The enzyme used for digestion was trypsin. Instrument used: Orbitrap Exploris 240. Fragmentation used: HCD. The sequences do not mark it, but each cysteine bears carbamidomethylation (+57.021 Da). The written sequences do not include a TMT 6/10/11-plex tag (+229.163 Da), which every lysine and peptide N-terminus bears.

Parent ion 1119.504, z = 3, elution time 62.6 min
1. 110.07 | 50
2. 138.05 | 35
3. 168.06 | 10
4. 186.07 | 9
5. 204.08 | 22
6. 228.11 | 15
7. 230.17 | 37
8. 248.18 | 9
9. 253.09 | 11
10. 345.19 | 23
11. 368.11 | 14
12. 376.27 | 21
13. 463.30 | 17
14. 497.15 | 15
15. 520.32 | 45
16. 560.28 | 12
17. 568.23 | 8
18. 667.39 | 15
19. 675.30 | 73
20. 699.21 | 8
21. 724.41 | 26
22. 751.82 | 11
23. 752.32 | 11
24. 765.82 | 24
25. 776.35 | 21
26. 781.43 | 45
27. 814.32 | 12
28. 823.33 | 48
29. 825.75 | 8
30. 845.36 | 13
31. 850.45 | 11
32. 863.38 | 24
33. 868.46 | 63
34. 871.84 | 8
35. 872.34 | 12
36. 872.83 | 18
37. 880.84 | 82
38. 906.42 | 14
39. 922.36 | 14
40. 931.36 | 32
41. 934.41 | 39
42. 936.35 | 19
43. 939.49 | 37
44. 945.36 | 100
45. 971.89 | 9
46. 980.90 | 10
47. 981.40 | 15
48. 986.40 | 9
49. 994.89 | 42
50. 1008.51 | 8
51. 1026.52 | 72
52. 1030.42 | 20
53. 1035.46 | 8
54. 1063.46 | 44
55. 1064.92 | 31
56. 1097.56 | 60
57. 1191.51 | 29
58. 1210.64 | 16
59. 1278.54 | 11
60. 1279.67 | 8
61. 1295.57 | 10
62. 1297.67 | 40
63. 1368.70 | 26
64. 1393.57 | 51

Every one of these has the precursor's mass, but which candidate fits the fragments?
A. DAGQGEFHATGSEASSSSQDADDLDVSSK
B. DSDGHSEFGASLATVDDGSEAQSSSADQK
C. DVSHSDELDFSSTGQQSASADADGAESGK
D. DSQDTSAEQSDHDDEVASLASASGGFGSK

D, which is DSQDTSAEQSDHDDEVASLASASGGFGSK.

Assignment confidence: 99%
Explained peaks: 945.36 (b15^2), 880.84 (b14^2), 675.30 (b4), 1026.52 (y9), 868.46 (y7), 1097.56 (y10), 1393.57 (b11), 110.07 (H immonium), 823.33 (b13^2), 520.32 (y3), 781.43 (y6), 1063.46 (b8), 994.89 (b16^2), 1297.67 (y12), 934.41 (b7), 939.49 (y8), 230.17 (intact tag), 1064.92 (b18-H2O^2), 1191.51 (b9), 724.41 (y5), 1368.70 (y13), 863.38 (b6), 765.82 (b12^2), 345.19 (b1), 376.27 (y1), 776.35 (b5), 1030.42 (b17^2), 936.35 (b15-H2O^2), 872.83 (b14-H2O^2+2i), 463.30 (y2), 1210.64 (y11), 667.39 (y4), 497.15 (HDDE internal), 906.42 (a7), 368.11 (DHD internal), 845.36 (b6-H2O), 872.34 (b14-H2O^2+i), 814.32 (b13-H2O^2), 560.28 (b3), 1278.54 (b10), 850.45 (y7-H2O), 253.09 (DH internal), 1035.46 (a8), 1008.51 (y9-H2O), 1279.67 (y12-H2O), 871.84 (b14-H2O^2)